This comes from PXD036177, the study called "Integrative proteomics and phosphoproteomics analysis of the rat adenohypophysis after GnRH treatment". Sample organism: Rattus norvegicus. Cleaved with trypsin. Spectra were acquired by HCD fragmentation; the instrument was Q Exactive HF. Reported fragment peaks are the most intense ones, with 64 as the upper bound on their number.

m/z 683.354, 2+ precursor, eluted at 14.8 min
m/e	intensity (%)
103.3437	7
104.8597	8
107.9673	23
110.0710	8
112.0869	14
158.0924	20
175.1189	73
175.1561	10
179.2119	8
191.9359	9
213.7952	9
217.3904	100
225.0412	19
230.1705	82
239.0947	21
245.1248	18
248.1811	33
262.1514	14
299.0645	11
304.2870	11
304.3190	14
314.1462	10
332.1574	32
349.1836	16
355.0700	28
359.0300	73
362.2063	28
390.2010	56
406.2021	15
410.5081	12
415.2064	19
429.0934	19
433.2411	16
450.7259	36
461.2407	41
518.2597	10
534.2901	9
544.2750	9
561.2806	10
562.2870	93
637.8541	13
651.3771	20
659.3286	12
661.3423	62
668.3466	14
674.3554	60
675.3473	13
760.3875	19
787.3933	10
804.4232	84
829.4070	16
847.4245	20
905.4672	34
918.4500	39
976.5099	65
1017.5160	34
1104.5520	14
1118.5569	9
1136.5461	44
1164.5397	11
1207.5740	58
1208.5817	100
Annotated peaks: imm. R-NH3 at 112.0869 | y1-NH3 at 158.0924 | y1 at 175.1189 | cleaved tag at 230.1705 | y2-NH3 at 245.1248 | y2 at 262.1514 | y3-NH3 at 332.1574 | y3 at 349.1836 | a1 at 362.2063 | b1 at 390.2010 | a2 at 433.2411 | b2 at 461.2407 | a3 at 534.2901 | b3-H2O at 544.2750 | b3 at 562.2870 | b4 at 659.3286 | prec-H2O++ at 674.3554 | b5 at 760.3875 | y8-NH3 at 787.3933 | y8 at 804.4232 | b6-H2O at 829.4070 | b6 at 847.4245 | y9 at 905.4672 | b7 at 918.4500 | y10 at 976.5099 | b8 at 1017.5160 | b9 at 1104.5520
Ranking: {"(+229.16)-C(+57.02)ATPTSAVSSR": 0.99}
Modified residues: a TMT 6/10/11-plex tag on the N-terminus and carbamidomethylation on C1; Formula: C52[13C]4H97N16[15N]O20S; Calculated mass: 1364.6921 Da; Backbone bonds with an ion: 10 of 10; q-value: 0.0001; Residues the ladder does not order: none